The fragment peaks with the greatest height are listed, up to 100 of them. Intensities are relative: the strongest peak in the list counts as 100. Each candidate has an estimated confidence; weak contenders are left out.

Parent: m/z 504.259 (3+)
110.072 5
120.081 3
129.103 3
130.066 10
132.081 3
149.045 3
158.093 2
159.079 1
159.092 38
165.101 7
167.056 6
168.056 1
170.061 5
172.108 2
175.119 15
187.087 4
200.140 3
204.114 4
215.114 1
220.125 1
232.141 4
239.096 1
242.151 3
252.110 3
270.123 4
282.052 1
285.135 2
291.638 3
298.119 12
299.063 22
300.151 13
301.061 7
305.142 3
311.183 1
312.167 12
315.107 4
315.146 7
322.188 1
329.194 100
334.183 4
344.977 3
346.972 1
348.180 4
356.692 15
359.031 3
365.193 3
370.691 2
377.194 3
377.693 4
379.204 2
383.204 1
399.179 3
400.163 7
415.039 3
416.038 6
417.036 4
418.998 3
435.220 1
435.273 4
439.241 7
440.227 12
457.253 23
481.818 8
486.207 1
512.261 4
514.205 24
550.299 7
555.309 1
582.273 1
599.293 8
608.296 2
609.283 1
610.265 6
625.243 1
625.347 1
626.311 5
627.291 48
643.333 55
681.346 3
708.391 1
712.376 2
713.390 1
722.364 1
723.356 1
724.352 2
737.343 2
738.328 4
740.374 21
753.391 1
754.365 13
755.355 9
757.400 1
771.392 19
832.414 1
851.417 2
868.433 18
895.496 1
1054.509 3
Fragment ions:
175.119  y1 +R
232.141  y2 +G
329.194  y3 +P
165.101  y3(2+)
457.253  y4 +Q
643.333  y5 +W
771.392  y6 +Q
399.179  b3 +NFH
514.205  b4 +N[+0.9840]
627.291  b5 +I
740.374  b6 +L
370.691  b6(2+)
868.433  b7 +Q
1054.509  b8 +W
158.093  y1-17
215.114  y2-17
311.183  y3-18
312.167  y3-17
439.241  y4-18
440.227  y4-17
626.311  y5-17
754.365  y6-17
609.283  b5-18
610.265  b5-17
305.142  b5-18(2+)
722.364  b6-18
486.207  a4
599.293  a5
712.376  a6
242.151  internal LQ
285.135  internal FH
315.146  internal QW
400.163  internal FHN[+0.9840]
110.072  Imm-H
120.081  Imm-F
159.092  Imm-W
Peptide: NFHN[+0.9840]ILQWQPGR
Probability: 0.50
Alternative assignments: N[+0.9840]FHNILQWQPGR - 0.50
Localization is not certain.
Source protein: Interleukin-22 receptor subunit alpha-2 (IL22RA2, Q969J5)
Residues: 40-51
Taxon: Homo sapiens
Measured neutral mass: 1509.755 Da

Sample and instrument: Taxon: Homo sapiens. The proteins had been digested by trypsin. Peptide fragmentation: HCD.